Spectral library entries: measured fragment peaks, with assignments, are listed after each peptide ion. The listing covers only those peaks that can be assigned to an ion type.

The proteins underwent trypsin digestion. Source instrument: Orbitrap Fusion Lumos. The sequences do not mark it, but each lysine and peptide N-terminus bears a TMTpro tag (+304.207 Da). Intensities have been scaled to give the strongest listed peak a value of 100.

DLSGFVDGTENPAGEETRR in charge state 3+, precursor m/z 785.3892
{120.081, 9} = imm. F
{175.118, 12} = y1
{281.158, 5} = y4 2+
{420.241, 14} = b1
{432.266, 4} = y3
{449.722, 7} = y8-NH3 2+
{458.235, 20} = y8 2+
{506.742, 6} = y9-NH3 2+
{515.256, 25} = y9 2+
{533.325, 6} = b2
{620.357, 6} = b3
{649.807, 6} = y12-H2O 2+
{658.811, 100} = y12 2+
{677.378, 22} = b4
{730.347, 10} = y6-NH3
{747.371, 6} = y6
{779.383, 7} = parent-H2O 3+
{796.452, 8} = a5
{801.386, 5} = y7-NH3
{824.446, 31} = b5
{898.436, 19} = y8-NH3
{911.421, 4} = y17 2+
{915.463, 12} = y8
{923.514, 14} = b6
{959.454, 4} = y18-NH3 2+
{967.961, 36} = y18 2+
{1038.540, 30} = b7
{1299.590, 6} = y12-NH3
{1316.615, 17} = y12
{1325.654, 6} = b10
{1414.618, 5} = y13-NH3
Conf.: 0.99

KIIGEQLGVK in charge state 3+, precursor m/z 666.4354
{305.213, 13} = intact tag
{369.261, 33} = b1 2+
{425.803, 53} = b2 2+
{451.318, 89} = y1
{482.345, 57} = b3 2+
{510.855, 20} = b4 2+
{550.386, 20} = y2
{575.377, 56} = b5 2+
{607.408, 100} = y3
{639.405, 99} = b6 2+
{660.762, 15} = parent-NH3 3+
{695.947, 39} = b7 2+
{720.492, 43} = y4
{724.458, 52} = b8 2+
{737.515, 15} = b1
{773.991, 24} = b9 2+
{848.552, 19} = y5
{1034.614, 49} = y7
{1147.695, 19} = y8
{1149.748, 14} = b5
{1260.781, 16} = y9
Conf.: 0.99

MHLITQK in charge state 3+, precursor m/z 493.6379
{110.071, 45} = imm. H
{287.160, 88} = b2 2+
{305.215, 28} = intact tag
{343.702, 20} = b3 2+
{436.254, 75} = b1
{451.319, 71} = y1
{545.324, 12} = a2
{561.366, 10} = y2-H2O
{562.352, 9} = y2-NH3
{573.313, 100} = b2
{579.374, 22} = y2
{680.427, 49} = y3
{686.398, 17} = b3
{793.511, 17} = y4
Conf.: 0.99

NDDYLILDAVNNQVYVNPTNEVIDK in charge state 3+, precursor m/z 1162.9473
{342.202, 12} = int. ILD
{357.151, 15} = int. NNQ
{442.193, 10} = int. PTNE
{451.319, 46} = y1
{456.219, 14} = int. VNNQ
{534.283, 9} = b2
{541.262, 9} = int. PTNEV
{566.346, 54} = y2
{610.346, 11} = y8 2+
{649.310, 23} = b3
{679.430, 55} = y3
{778.498, 24} = y4
{812.373, 42} = b4
{897.458, 34} = a5
{907.542, 12} = y5
{925.457, 100} = b5
{1021.589, 13} = y6
{1038.541, 79} = b6
{1151.624, 37} = b7
{1219.684, 57} = y8
{1266.651, 41} = b8
{1316.708, 7} = y9-NH3
{1333.727, 34} = y9
{1337.688, 28} = b9
{1432.795, 11} = y10
{1436.757, 24} = b10
{1595.862, 14} = y11
Conf.: 0.99

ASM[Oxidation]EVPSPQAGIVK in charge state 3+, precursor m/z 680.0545
{297.155, 20} = int. PQA
{305.214, 24} = intact tag
{376.252, 24} = b1
{451.320, 100} = y1
{550.387, 75} = y2
{675.364, 23} = b4-CH4SO
{720.490, 46} = y4
{739.359, 69} = b4
{774.427, 27} = b5-CH4SO
{791.529, 36} = y5
{810.434, 19} = a5
{838.426, 79} = b5
{1022.515, 16} = b7
Conf.: 0.99